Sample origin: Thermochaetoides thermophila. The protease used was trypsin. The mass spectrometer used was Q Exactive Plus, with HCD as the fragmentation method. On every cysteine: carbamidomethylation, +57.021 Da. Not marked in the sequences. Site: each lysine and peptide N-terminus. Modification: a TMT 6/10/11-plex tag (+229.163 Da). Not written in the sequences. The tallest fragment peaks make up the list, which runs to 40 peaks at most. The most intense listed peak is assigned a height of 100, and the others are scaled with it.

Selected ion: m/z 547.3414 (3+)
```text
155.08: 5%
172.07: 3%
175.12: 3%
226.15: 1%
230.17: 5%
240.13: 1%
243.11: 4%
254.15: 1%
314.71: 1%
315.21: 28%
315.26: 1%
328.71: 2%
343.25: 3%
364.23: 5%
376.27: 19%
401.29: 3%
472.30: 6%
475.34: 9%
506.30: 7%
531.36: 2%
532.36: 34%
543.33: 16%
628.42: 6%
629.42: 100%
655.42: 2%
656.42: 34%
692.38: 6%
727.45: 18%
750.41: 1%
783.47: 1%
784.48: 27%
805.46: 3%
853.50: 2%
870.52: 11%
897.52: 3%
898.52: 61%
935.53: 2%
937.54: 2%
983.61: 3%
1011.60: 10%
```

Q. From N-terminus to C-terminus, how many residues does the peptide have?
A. Number of residues: 12.

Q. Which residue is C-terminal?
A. K, lysine.

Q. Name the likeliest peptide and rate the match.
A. LEALAGNLPGVK [99%]

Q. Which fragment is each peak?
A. int(PG) 155.08, int(GN) 172.07, intact tag 230.17, int(AGN) 243.11, int(PGV) 254.15, y4^2+ 315.21, a1 315.26, b1 343.25, y1 376.27, b2 472.30, y2 475.34, y3 532.36, b3 543.33, a4 628.42, y4 629.42, b4 656.42, b5 727.45, b6 784.48, a7 870.52, b7 898.52, a8 983.61, b8 1011.60

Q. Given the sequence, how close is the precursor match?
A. With a calculated m/z of 547.3431, the error comes to -3.1 ppm.